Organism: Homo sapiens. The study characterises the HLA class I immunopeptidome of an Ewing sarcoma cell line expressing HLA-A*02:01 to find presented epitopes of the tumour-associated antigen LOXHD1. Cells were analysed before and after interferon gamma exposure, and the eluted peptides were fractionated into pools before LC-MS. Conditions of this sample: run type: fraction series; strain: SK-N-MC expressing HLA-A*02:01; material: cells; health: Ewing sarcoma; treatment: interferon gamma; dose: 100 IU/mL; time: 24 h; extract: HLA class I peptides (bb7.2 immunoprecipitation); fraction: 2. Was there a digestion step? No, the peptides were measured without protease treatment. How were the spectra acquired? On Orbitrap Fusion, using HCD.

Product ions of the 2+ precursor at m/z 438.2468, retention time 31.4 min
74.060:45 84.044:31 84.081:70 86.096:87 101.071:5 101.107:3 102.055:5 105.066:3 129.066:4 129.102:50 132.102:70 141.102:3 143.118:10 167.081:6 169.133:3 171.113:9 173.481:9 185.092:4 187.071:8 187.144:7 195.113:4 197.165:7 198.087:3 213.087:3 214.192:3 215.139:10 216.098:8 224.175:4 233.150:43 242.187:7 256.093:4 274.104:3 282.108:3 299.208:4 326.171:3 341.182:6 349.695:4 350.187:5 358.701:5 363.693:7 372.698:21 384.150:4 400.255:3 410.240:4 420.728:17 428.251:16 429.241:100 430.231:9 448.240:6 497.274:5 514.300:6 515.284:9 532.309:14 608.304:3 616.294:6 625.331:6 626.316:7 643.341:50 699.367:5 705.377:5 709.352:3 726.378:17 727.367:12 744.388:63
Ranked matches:
1. KLGESQTL: 99%
Share of listed intensity explained: 80%
From protein: Spectrin alpha chain, non-erythrocytic 1 (SPTAN1, Q13813)
Location: 1546-1553
Assignments: {"132.102": "y1", "233.150": "y2", "448.240": "y4", "242.187": "b2", "299.208": "b3", "428.251": "b4", "515.284": "b5", "643.341": "b6", "744.388": "b7", "372.698": "b7++", "215.139": "y2-H2O", "430.231": "y4-H2O", "616.294": "y6-H2O", "224.175": "b2-H2O", "410.240": "b4-H2O", "497.274": "b5-H2O", "625.331": "b6-H2O", "626.316": "b6-NH3", "726.378": "b7-H2O", "727.367": "b7-NH3", "363.693": "b7-H2O++", "101.107": "a1", "214.192": "a2", "400.255": "a4", "429.241": "precursor-H2O++", "143.118": "internal LG-CO", "171.113": "internal LG", "187.071": "internal GE", "198.087": "internal SQ-H2O", "216.098": "internal SQ", "256.093": "internal GES-H2O", "274.104": "internal GES", "74.060": "imm. T", "84.044": "imm. E-H2O", "84.081": "imm. K-NH3", "86.096": "imm. L/I", "101.071": "imm. Q", "102.055": "imm. E"}